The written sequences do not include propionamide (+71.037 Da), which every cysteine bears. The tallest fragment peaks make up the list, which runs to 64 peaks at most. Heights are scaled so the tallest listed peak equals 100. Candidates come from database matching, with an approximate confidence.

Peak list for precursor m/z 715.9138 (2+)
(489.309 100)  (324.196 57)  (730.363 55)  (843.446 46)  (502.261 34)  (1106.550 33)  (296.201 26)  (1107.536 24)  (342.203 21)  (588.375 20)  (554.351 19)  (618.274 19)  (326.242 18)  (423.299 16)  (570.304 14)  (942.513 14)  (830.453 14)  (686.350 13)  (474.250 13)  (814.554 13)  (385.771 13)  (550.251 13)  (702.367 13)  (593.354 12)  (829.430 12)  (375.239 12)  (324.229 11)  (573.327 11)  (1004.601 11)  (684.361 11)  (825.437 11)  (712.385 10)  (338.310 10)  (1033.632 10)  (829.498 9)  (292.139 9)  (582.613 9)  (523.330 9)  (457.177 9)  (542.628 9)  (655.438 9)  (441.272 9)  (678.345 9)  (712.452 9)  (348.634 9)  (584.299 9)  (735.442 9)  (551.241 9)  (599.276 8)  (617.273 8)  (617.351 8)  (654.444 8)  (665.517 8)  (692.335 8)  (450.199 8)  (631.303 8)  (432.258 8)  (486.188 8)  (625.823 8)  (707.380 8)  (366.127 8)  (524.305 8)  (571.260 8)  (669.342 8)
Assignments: 489.31 [y4] | 588.38 [y5] | 814.55 [y7] | 617.27 [b6] | 730.36 [b7] | 843.45 [b8] | 942.51 [b9] | 825.44 [b8-H2O] | 702.37 [a7] | 324.23 [PIL internal] | 326.24 [ILV internal] | 342.20 [LDI internal] | 423.30 [ILVP internal] | 441.27 [VLDI internal]
Peptide call: SSDVLDILVPILF (75%)
Precursor neutral mass: 1429.813 Da

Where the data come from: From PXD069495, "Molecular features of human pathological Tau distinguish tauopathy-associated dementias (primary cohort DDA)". The sample originates from Homo sapiens. Sample conditions: material: cerebral cortex; clinical group: chronic traumatic encephalopathy; extract: sarkosyl-insoluble fraction. Enzyme: trypsin. Analysis was carried out on timsTOF Pro.